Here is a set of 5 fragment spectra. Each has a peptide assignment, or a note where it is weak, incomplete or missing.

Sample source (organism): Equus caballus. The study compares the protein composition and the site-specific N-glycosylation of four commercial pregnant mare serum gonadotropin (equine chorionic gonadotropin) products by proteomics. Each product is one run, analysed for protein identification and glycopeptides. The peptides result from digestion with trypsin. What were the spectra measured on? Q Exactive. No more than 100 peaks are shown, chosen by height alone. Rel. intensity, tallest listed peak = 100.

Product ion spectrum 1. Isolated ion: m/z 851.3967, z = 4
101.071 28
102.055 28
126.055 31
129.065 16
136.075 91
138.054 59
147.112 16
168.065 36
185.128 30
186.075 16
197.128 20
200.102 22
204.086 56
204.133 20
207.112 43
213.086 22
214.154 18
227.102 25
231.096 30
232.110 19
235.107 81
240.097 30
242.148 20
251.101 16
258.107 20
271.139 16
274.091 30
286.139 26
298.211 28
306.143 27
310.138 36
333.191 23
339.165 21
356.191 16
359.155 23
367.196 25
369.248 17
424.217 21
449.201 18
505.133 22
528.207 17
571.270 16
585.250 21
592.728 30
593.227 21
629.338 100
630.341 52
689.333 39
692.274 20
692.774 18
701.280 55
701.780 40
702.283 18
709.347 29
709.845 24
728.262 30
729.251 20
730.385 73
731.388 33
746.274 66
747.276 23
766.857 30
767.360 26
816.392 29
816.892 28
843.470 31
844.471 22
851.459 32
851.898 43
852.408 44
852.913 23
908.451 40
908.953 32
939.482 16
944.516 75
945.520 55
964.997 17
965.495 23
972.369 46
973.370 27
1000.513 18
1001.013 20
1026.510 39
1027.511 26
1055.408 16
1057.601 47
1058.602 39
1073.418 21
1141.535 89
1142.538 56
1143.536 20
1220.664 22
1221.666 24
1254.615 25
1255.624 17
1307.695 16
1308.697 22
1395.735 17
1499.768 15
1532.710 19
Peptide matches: no peptide assigned
Measured neutral mass: 3401.558 Da

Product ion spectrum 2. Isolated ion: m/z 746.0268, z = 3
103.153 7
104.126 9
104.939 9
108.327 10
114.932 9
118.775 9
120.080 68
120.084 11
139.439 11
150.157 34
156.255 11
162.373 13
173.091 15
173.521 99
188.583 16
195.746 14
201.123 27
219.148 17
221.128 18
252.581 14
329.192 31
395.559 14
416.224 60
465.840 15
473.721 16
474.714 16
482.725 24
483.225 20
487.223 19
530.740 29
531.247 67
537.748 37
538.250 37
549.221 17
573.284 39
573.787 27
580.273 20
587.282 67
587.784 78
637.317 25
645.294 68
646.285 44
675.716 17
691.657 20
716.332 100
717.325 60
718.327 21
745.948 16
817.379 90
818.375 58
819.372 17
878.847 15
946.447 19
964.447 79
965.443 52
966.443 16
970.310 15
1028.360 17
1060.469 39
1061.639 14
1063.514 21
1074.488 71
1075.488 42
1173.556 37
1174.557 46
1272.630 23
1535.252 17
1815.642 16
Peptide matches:
#1 ISPFHEYAEVVFTANDSGPR (0.99)
Modifications: none; Chemical formula: C101H146N26O32; Share of listed intensity explained: 64%; Measured neutral mass: 2235.059 Da
Matched peaks: 120.08 -> Imm-F; 173.09 -> int TA; 201.12 -> b(2); 329.19 -> y(3); 416.22 -> y(4); 473.72 -> y(9)-H2O++; 482.73 -> y(9)++; 483.23 -> y(9)++ iso1; 531.25 -> y(5); 537.75 -> b(9)++; 538.25 -> b(9)++ iso1; 573.28 -> y(11)-NH3++; 573.79 -> y(11)-NH3++ iso1; 587.28 -> b(10)++; 587.78 -> b(10)++ iso1; 637.32 -> y(12)-H2O++; 645.29 -> y(6); 716.33 -> y(7); 817.38 -> y(8); 818.38 -> y(8) iso1; 819.37 -> y(8) iso2; 964.45 -> y(9); 965.44 -> y(9) iso1; 966.44 -> y(9) iso2; 1063.51 -> y(10); 1074.49 -> b(9); 1075.49 -> b(9) iso1; 1173.56 -> b(10); 1174.56 -> b(10) iso1; 1272.63 -> b(11)

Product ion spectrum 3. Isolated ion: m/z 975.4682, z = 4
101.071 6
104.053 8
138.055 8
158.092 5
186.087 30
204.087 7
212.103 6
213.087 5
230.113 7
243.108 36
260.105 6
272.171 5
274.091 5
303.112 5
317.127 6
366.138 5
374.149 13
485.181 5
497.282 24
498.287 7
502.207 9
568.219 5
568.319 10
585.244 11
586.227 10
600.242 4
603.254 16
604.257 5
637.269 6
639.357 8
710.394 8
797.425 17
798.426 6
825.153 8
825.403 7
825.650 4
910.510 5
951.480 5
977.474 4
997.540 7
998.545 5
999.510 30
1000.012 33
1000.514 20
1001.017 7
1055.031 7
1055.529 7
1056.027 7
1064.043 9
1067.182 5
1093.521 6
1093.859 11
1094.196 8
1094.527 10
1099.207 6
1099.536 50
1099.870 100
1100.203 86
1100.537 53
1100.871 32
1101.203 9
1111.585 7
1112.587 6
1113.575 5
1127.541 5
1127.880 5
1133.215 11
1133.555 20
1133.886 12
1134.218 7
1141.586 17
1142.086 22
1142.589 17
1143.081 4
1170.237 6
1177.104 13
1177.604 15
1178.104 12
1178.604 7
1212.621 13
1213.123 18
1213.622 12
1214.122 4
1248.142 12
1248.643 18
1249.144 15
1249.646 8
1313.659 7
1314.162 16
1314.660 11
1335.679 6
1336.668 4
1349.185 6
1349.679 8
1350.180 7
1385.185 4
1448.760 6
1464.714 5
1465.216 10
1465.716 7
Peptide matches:
#1 NAGMQTPN[+0.9840]GVC[+57.0215]AAMAAAGVQPHSLDLSHNSLSAAAPGAPR (0.85)
#2 NAGMQTPNGVC[+57.0215]AAMAAAGVQPHSLDLSHNSLSAAAPGAPR as its M+1 isotope (0.05)
The extra dalton could be deamidation or an isotope peak.
Modifications: deamidation on N8 and carbamidomethylation on C11; Chemical formula: C161H260N52O55S3; Share of listed intensity explained: 85%; Measured neutral mass: 3897.844 Da
Matched peaks (best match): 101.07 -> Imm-Q; 104.05 -> Imm-M; 158.09 -> a(2); 186.09 -> b(2); 212.10 -> int QT-H2O; 213.09 -> int PN[+0.9840]; 230.11 -> int QT; 243.11 -> b(3); 260.11 -> int MQ; 272.17 -> y(2); 303.11 -> int C[+57.0215]AA; 317.13 -> int GMQ; 374.15 -> b(4); 485.18 -> b(5)-NH3; 497.28 -> y(5); 498.29 -> y(5) iso1; 502.21 -> b(5); 568.32 -> y(6); 585.24 -> b(6)-H2O; 586.23 -> b(6)-NH3; 600.24 -> int PN[+0.9840]GVC[+57.0215]A; 603.25 -> b(6); 604.26 -> b(6) iso1; 639.36 -> y(7); 710.39 -> y(8); 797.43 -> y(9); 798.43 -> y(9) iso1; 910.51 -> y(10); 997.54 -> y(11); 998.55 -> y(11) iso1; 999.51 -> y(20)++; 1000.01 -> y(20)++ iso1; 1000.51 -> y(20)++ iso2; 1001.02 -> y(20)++ iso3; 1055.03 -> y(21)-NH3++; 1055.53 -> y(21)-NH3++ iso1; 1056.03 -> y(21)-NH3++ iso2; 1067.18 -> y(33)+++; 1099.54 -> y(34)+++; 1099.87 -> y(34)+++ iso1; 1100.20 -> y(34)+++ iso2; 1100.54 -> y(34)+++ iso3; 1111.59 -> y(12); 1112.59 -> y(12) iso1; 1133.22 -> y(35)+++; 1133.56 -> y(35)+++ iso1; 1133.89 -> y(35)+++ iso2; 1134.22 -> y(35)+++ iso3; 1141.59 -> y(23)++; 1142.09 -> y(23)++ iso1; 1142.59 -> y(23)++ iso2; 1143.08 -> y(23)++ iso3; 1177.10 -> y(24)++; 1177.60 -> y(24)++ iso1; 1178.10 -> y(24)++ iso2; 1178.60 -> y(24)++ iso3; 1212.62 -> y(25)++; 1213.12 -> y(25)++ iso1; 1213.62 -> y(25)++ iso2; 1214.12 -> y(25)++ iso3; 1248.14 -> y(26)++; 1248.64 -> y(26)++ iso1; 1249.14 -> y(26)++ iso2; 1249.65 -> y(26)++ iso3; 1313.66 -> y(27)++; 1314.16 -> y(27)++ iso1; 1314.66 -> y(27)++ iso2; 1335.68 -> y(14); 1349.19 -> y(28)++; 1349.68 -> y(28)++ iso1; 1350.18 -> y(28)++ iso2; 1448.76 -> y(15); 1464.71 -> y(30)++; 1465.22 -> y(30)++ iso1; 1465.72 -> y(30)++ iso2

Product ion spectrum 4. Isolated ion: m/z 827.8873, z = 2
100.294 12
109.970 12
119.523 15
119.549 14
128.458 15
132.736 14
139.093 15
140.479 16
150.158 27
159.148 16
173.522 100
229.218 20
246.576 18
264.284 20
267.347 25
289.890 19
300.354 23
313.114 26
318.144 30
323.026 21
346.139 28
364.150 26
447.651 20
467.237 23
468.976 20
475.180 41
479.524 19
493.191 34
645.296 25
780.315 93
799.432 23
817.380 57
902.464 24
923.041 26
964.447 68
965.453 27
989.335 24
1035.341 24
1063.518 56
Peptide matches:
#1 EYAEVVFTANDSGPR (0.90)
Modifications: none; Chemical formula: C72H107N19O26; Share of listed intensity explained: 32%; Measured neutral mass: 1653.760 Da
Matched peaks: 346.14 -> b(3)-H2O; 364.15 -> b(3); 475.18 -> b(4)-H2O; 493.19 -> b(4); 645.30 -> y(6); 817.38 -> y(8); 964.45 -> y(9); 965.45 -> y(9) iso1; 1063.52 -> y(10)

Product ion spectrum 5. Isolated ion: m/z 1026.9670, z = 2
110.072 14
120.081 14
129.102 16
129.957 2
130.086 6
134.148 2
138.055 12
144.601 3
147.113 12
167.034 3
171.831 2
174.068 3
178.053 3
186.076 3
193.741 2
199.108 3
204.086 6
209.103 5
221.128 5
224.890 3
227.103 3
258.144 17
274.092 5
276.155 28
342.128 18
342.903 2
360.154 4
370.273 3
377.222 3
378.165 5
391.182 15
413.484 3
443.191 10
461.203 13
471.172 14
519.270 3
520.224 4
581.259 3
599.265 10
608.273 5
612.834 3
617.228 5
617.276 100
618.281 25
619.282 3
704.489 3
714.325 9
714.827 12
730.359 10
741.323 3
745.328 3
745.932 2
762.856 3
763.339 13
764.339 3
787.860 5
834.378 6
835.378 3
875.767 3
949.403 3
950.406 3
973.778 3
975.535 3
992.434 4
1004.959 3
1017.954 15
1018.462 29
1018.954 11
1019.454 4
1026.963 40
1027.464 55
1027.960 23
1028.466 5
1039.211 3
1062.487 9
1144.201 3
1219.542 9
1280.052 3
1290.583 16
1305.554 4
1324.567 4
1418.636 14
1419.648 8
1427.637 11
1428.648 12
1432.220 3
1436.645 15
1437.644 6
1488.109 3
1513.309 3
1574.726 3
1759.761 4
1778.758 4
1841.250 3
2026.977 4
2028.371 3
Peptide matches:
#1 ETFTFHADIC[+57.0215]TLPEDEK (0.99)
Modifications: carbamidomethylation on C10; Chemical formula: C90H133N21O32S; Share of listed intensity explained: 80%; Measured neutral mass: 2051.919 Da
Matched peaks: 110.07 -> Imm-H; 120.08 -> Imm-F; 129.10 -> y(1)-H2O; 130.09 -> y(1)-NH3; 147.11 -> y(1); 199.11 -> int PE-CO; 209.10 -> int HA; 227.10 -> int PE; 258.14 -> y(2)-H2O; 276.16 -> y(2); 342.13 -> int PED; 360.15 -> b(3)-H2O; 378.17 -> b(3); 391.18 -> y(3); 461.20 -> b(4)-H2O; 471.17 -> int PEDE; 520.22 -> y(4); 599.27 -> y(5)-H2O; 608.27 -> b(5)-H2O; 617.28 -> y(5); 618.28 -> y(5) iso1; 619.28 -> y(5) iso2; 714.33 -> y(12)++; 714.83 -> y(12)++ iso1; 730.36 -> y(6); 745.33 -> b(6)-H2O; 763.34 -> b(6); 764.34 -> b(6) iso1; 787.86 -> y(13)++; 834.38 -> b(7); 835.38 -> b(7) iso1; 949.40 -> b(8); 950.41 -> b(8) iso1; 1017.95 -> parent-H2O++; 1018.46 -> parent-H2O++ iso1; 1026.96 -> parent++; 1027.46 -> parent++ iso1; 1027.96 -> parent++ iso2; 1028.47 -> parent++ iso3; 1062.49 -> b(9); 1219.54 -> y(10); 1290.58 -> y(11); 1305.55 -> b(11)-H2O; 1418.64 -> b(12)-H2O; 1419.65 -> b(12)-H2O iso1; 1427.64 -> y(12); 1428.65 -> y(12) iso1; 1436.65 -> b(12); 1437.64 -> b(12) iso1; 1759.76 -> b(15)-H2O